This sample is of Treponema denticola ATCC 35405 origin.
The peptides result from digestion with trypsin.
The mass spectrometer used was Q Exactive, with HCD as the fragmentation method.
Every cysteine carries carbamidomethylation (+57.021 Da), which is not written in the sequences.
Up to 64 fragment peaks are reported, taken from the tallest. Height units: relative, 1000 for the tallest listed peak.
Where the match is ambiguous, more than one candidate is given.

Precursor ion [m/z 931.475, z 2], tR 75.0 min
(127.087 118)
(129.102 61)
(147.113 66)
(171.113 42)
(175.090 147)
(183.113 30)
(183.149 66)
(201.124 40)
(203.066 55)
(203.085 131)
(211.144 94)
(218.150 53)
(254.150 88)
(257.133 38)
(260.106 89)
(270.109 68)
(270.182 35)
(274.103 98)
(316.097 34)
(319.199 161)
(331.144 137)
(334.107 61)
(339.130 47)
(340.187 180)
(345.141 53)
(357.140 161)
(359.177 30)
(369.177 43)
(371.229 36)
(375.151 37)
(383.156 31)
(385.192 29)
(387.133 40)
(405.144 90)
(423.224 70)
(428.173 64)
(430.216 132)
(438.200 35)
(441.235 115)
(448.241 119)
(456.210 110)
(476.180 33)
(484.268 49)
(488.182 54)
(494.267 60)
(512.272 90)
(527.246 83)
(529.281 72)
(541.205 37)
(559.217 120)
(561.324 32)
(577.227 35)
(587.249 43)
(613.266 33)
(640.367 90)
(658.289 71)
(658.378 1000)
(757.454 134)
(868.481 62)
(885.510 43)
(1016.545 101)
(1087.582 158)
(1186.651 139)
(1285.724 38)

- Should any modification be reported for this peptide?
  No, there is none to report.

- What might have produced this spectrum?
  AMSDATVVAMQVPLETAK
Assignment confidence: high

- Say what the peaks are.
  147.11,y1
218.15,y2
319.20,y3
448.24,y4
561.32,y5
658.38,y6
757.45,y7
885.51,y8
1016.55,y9
1087.58,y10
1186.65,y11
1285.72,y12
203.09,b2
405.14,b4
476.18,b5
577.23,b6
129.10,y1-H2O
201.12,y2-NH3
640.37,y6-H2O
868.48,y8-NH3
387.13,b4-H2O
559.22,b6-H2O
658.29,b7-H2O
175.09,a2
171.11,int VA
183.15,int PL-CO
203.07,int SD
211.14,int PL
260.11,int MQ
270.18,int VVA
274.10,int SDA
316.10,int MSD-H2O
331.14,int AMQ
334.11,int MSD
340.19,int PLE
359.18,int MQV
371.23,int ATVV
375.15,int SDAT
430.22,int VAMQ
441.24,int PLET
512.27,int PLETA

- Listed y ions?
  y1, y2, y3, y4, y5, y6, y7, y8, y9, y10, y11 and y12.

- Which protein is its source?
  Formiminotransferase-cyclodeaminase family protein (TDE_0046, Q73RN9), residues 111 to 128.